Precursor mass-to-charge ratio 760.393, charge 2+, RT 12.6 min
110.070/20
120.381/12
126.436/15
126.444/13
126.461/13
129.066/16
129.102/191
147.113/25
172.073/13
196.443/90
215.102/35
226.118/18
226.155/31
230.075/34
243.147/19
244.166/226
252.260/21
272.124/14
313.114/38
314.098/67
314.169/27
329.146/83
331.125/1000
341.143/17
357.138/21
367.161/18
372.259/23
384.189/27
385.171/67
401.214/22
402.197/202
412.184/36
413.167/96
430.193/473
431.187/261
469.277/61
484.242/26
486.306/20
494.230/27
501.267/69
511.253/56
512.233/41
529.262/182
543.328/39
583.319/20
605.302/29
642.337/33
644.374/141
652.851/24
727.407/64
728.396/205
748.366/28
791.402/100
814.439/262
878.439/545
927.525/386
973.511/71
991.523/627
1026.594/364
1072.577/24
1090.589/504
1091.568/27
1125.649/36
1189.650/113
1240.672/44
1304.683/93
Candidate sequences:
#1 TNDVVLSM(ox)TGNKPK: 0.99
Mods: oxidation on M8 | Formula: C63H110N18O23S | Calculated mass: 1518.7712 Da | Share of listed intensity explained: 88% | From protein: Uncharacterized protein (SMACR_05172, A0A8S8ZQX4) | Protein positions: 447-460 | Species: Sordaria macrospora
Assignments:
b3+ 331.125
y9+ 991.523
y8+ 878.439
y10+ 1090.589
b4+ 430.193
y9-CH4SO+ 927.525
y10-CH4SO+ 1026.594
y8-CH4SO+ 814.439
y2+ 244.166
precursor-CH4SO++ 728.396
a4+ 402.197
y1-H2O+ 129.102
b5+ 529.262
y6+ 644.374
y11+ 1189.650
y7+ 791.402
b4-NH3+ 413.167
y12+ 1304.683
NDV internal 329.146
y9-H2O+ 973.511
a5+ 501.267
b3-NH3+ 314.098
y7-CH4SO+ 727.407
y4-NH3+ 469.277
b5-H2O+ 511.253
b5-NH3+ 512.233
y5+ 543.328
b3-H2O+ 313.114
b4-H2O+ 412.184
DV internal 215.102
ND internal 230.075
b6+ 642.337
y2-H2O+ 226.155
DVV internal 314.169
y1+ 147.113
y10-H2O+ 1072.577
y12++ 652.851
y3+ 372.259
TGNK internal 401.214
y4+ 486.306
NK internal 243.147
GN internal 172.073

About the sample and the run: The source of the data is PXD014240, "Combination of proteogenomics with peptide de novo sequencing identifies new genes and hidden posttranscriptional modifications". The biological material was derived from Sordaria macrospora. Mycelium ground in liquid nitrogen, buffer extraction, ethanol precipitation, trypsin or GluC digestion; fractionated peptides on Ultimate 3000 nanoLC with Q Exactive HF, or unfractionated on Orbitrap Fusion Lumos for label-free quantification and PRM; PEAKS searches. The digest was prepared with trypsin.